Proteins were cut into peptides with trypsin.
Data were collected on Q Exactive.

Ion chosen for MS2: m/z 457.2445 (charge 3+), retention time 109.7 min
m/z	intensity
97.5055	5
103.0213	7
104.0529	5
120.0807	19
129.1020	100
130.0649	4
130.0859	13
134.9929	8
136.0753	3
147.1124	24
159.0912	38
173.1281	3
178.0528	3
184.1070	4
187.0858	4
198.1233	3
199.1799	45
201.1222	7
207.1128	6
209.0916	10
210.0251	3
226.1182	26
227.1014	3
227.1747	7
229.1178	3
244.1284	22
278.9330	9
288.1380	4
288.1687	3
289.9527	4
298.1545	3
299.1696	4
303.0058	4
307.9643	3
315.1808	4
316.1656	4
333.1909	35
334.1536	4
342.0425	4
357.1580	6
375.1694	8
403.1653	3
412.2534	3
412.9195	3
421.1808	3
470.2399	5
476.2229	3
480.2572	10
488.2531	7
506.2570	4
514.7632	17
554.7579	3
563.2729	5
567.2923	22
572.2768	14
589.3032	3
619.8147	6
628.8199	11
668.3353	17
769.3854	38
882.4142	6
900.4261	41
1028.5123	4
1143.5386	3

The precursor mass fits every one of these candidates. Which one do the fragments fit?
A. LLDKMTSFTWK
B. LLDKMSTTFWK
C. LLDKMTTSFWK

C, peptide LLDKMTTSFWK. Ion types: b and y; matched: 11 for A, 11 for B and 13 for C.

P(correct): 99%
Interpreted peaks: 104.0529 is imm(M); 120.0807 is imm(F); 129.1020 is y1-H2O; 130.0859 is y1-NH3; 147.1124 is y1; 159.0912 is imm(W); 199.1799 is a2; 201.1222 is internal-LD-CO; 227.1747 is b2; 229.1178 is internal-LD; 244.1284 is internal-DK; 315.1808 is y2-H2O; 316.1656 is y2-NH3; 333.1909 is y2; 334.1536 is internal-FW; 375.1694 is internal-DKM; 480.2572 is y3; 488.2531 is internal-LDKM; 514.7632 is y8 2+; 563.2729 is y9-H2O 2+; 567.2923 is y4; 572.2768 is y9 2+; 619.8147 is y10-H2O 2+; 628.8199 is y10 2+; 668.3353 is y5; 769.3854 is y6; 882.4142 is y7-H2O; 900.4261 is y7; 1028.5123 is y8; 1143.5386 is y9